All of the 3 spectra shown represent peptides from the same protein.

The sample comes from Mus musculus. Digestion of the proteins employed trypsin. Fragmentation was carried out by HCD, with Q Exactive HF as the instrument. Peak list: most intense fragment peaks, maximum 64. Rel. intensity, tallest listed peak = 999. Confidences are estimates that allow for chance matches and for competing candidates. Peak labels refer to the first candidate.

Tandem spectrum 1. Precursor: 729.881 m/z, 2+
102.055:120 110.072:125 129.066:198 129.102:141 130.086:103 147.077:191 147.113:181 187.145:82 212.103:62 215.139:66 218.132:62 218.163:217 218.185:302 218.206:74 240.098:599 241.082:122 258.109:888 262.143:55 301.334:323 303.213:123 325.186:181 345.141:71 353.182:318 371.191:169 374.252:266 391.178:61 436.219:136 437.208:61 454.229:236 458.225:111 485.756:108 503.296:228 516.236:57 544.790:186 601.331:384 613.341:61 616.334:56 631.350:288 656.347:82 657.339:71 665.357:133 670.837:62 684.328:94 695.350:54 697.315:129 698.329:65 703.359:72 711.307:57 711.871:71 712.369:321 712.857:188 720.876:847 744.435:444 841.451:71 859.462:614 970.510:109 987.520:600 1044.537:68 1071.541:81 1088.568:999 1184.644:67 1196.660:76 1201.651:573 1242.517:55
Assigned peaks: 1088.568 y9, 258.109 b2, 720.876 prec-H2O(2+), 859.462 y7, 987.520 y8, 240.098 b2-H2O, 1201.651 y10, 744.435 y6, 601.331 y10(2+), 353.182 b3-H2O, 631.350 y5, 374.252 y3, 454.229 b4-H2O, 503.296 y4, 544.790 y9(2+), 147.113 y1, 371.191 b3, 129.102 y1-H2O, 665.357 y11(2+), 697.315 b6-H2O, 303.213 y2, 241.082 b2-NH3, 102.055 a1, 458.225 internal LTQD, 485.756 y8-NH3(2+), 130.086 y1-NH3, 187.145 internal LT-CO, 656.347 y11-H2O(2+), 1071.541 y9-NH3, 345.141 internal TQD, 841.451 y7-H2O, 215.139 internal LT, 613.341 y5-H2O
Peptide call: EQLTQDLQEARK [very strong, 99%]

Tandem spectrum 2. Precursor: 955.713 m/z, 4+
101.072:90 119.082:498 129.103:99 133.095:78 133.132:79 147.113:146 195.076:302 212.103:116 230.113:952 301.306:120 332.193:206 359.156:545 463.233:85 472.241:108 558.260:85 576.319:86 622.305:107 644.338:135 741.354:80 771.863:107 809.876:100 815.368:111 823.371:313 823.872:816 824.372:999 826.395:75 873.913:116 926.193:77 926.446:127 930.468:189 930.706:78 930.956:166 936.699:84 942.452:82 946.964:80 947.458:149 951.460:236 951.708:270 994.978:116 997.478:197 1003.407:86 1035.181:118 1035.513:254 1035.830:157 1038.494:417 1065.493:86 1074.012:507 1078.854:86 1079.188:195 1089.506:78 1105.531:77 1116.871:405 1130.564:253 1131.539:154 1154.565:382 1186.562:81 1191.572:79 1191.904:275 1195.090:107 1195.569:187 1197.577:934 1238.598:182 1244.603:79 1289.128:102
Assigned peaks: 230.113 b2, 1197.577 y30(3+), 359.156 b3, 1074.012 y18(2+), 1038.494 y17(2+), 1116.871 y28(3+), 1154.565 y29(3+), 951.708 prec-NH3(4+) isotope, 1035.513 y26(3+) isotope, 1130.564 y19(2+), 951.460 prec-NH3(4+), 332.193 y3, 997.478 y8, 1079.188 y27(3+) isotope, 930.468 y15(2+), 1238.598 y21(2+), 147.113 y1, 1035.181 y26(3+), 212.103 b2-H2O, 873.913 y14(2+), 994.978 y16(2+), 472.241 b4, 1195.090 y20(2+), 771.863 b13-H2O(2+), 622.305 b10(2+), 1289.128 y22(2+), 809.876 y13(2+), 129.103 y1-H2O, 101.072 imm. Q, 1078.854 y27(3+), 1065.493 y18-NH3(2+), 576.319 y5, 463.233 y4, 1186.562 y20-NH3(2+), 741.354 y12(2+)
Peptide call: TQELNMLREQTSELASELQHRQAEYEELMGQK [very strong, 99%]

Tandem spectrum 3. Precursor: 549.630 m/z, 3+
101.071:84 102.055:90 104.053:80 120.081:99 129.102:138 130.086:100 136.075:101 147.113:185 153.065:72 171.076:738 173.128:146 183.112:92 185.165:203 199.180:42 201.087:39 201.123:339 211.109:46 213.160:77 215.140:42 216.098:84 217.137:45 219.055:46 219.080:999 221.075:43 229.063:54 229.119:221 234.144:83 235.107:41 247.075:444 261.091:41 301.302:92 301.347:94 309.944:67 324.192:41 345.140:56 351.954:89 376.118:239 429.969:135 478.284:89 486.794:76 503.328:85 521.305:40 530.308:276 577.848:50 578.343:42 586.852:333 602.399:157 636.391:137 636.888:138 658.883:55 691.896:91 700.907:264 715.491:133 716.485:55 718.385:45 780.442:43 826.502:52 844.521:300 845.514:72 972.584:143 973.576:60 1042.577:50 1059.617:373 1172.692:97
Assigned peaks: 219.080 a2, 247.075 b2, 1059.617 y9, 201.123 internal LS, 586.852 y10(2+), 844.521 y7, 530.308 y9(2+), 700.907 y12(2+), 376.118 b3, 229.119 internal EV, 185.165 internal VL-CO, 147.113 y1, 602.399 y5, 173.128 internal LS-CO, 972.584 y8, 129.102 y1-H2O, 636.888 y11(2+) isotope, 636.391 y11(2+), 715.491 y6, 130.086 y1-NH3, 1172.692 y10, 183.112 internal LS-H2O, 691.896 y12-H2O(2+), 102.055 imm. E, 478.284 y8-NH3(2+), 503.328 y4, 101.071 imm. Q, 216.098 internal SQ, 234.144 y2, 104.053 imm. M, 213.160 internal VL, 486.794 y8(2+), 345.140 internal SQE, 229.063 b2-H2O, 826.502 y7-H2O, 577.848 y10-H2O(2+), 1042.577 y9-NH3, 211.109 internal EV-H2O, 578.343 y10-NH3(2+), 261.091 internal ME, 521.305 y9-H2O(2+)
Peptide call: DMEVLSQEIVRLSK [very strong, 99%]

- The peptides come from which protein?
  GRIP1-associated protein 1 (Gripap1, Q8VD04).

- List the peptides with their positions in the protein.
  TQELNMLREQTSELASELQHRQAEYEELMGQK (318-349), EQLTQDLQEARK (378-389), DMEVLSQEIVRLSK (777-790).

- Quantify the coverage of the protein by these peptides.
  58 of 806 amino acid residues (7%).